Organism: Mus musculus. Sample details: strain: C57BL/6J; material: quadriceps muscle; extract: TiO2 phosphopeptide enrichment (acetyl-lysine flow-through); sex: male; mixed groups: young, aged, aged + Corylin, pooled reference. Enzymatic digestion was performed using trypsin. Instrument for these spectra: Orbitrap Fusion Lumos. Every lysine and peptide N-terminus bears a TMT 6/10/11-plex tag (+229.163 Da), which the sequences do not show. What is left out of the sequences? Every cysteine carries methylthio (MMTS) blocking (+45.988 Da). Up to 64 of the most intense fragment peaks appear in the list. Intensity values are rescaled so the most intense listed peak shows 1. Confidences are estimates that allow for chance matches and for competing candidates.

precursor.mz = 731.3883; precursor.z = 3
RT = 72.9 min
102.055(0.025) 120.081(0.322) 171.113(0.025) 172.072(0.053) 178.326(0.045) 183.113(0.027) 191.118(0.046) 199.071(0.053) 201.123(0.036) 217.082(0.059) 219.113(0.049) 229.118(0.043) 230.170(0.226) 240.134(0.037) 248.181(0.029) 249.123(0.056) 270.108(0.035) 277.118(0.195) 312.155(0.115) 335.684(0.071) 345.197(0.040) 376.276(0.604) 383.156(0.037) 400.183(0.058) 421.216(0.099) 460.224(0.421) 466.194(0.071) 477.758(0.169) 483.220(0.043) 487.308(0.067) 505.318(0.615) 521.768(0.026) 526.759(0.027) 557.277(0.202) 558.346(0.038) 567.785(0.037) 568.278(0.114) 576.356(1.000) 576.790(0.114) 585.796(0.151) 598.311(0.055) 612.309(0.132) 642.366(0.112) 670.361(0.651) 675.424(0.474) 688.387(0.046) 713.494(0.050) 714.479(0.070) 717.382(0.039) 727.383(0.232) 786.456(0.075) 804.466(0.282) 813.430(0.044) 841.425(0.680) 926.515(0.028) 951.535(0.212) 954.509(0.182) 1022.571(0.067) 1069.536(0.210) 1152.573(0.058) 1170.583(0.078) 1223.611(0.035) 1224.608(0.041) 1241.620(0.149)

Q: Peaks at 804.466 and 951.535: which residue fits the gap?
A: The interval measures 147.069 and matches phenylalanine (F), residue mass 147.068.

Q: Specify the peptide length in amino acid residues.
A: It contains 16 residues.

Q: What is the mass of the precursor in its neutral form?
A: 2191.143 Da, which is the difference m/z − 1.00728 multiplied by 3.

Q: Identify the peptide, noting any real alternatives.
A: DDPIGNLN[Deamidated]TAFEVAEK
Conf.: very high
Runners-up: none in contention

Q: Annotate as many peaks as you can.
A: y3 = 576.356, b6 = 841.425, b4 = 670.361, y2 = 505.318, y1 = 376.276, y4 = 675.424, b2 = 460.224, imm. F = 120.081, y5 = 804.466, b5 = 727.383, tag ion = 230.170, y6 = 951.535, b8 = 1069.536, b3 = 557.277, internal FE = 277.118, b7 = 954.509, b10 = 1241.620, a4 = 642.366, b9 = 1170.583, y5-H2O = 786.456, y2-H2O = 487.308, y7 = 1022.571, internal N[Deamidated]T = 217.082, b9-H2O = 1152.573, internal GNLN[Deamidated] = 400.183, internal FE-CO = 249.123, internal N[Deamidated]T-H2O = 199.071, internal GN = 172.072, internal AF = 219.113, internal AF-CO = 191.118, a6 = 813.430, internal LN[Deamidated] = 229.118, b10-H2O iso1 = 1224.608, b1 = 345.197, y3-H2O = 558.346, internal LN[Deamidated]-CO = 201.123, b10-H2O = 1223.611, a7 = 926.515, imm. E = 102.055, internal IG = 171.113

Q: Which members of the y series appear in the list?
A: y1, y2, y3, y4, y5, y6 and y7.

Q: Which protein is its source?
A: Alpha-actinin-3 (Actn3, O88990), residues 212 to 227.